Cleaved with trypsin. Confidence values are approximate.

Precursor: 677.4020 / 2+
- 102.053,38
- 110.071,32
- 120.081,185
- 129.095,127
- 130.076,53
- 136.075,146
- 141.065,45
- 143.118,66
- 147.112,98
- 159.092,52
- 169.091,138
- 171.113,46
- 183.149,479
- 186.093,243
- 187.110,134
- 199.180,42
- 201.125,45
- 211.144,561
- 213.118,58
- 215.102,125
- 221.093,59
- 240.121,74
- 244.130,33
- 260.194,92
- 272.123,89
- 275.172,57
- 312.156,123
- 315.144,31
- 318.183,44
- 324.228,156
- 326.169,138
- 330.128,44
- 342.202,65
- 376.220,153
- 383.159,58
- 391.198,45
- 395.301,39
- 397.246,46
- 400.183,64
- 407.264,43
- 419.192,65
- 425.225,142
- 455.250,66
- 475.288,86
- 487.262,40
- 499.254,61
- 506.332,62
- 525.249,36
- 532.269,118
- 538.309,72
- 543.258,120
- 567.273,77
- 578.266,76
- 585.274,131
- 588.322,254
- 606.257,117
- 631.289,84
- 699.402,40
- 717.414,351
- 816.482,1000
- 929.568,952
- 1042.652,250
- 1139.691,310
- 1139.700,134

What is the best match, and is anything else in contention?
VDPLIVELVTGAK
Match probability: 0.99

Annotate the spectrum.
y8+ = 816.482 | y9+ = 929.568 | int PL = 211.144 | int PL-CO = 183.149 | y7+ = 717.414 | y10+ = 1042.652 | int PLI = 324.228 | y4+ = 376.220 | int DPL = 326.169 | y11+ = 1139.700 | a2+ = 187.110 | b2+ = 215.102 | b3+ = 312.156 | y1+ = 147.112 | y5+ = 475.288 | int IVE = 342.202 | y3+ = 275.172 | y2-NH3+ = 201.125 | y7-H2O+ = 699.402

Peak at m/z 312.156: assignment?
The ion observed at m/z 312.156 is b3+. It represents the first 3 residues (VDP), charge 1+.

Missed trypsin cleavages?
No, none.

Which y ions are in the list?
y1, y3, y4, y5, y7, y8, y9, y10 and y11.

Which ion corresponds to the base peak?
The m/z 816.482 peak is y8+, meaning the last 8 residues (VELVTGAK), charge 1+.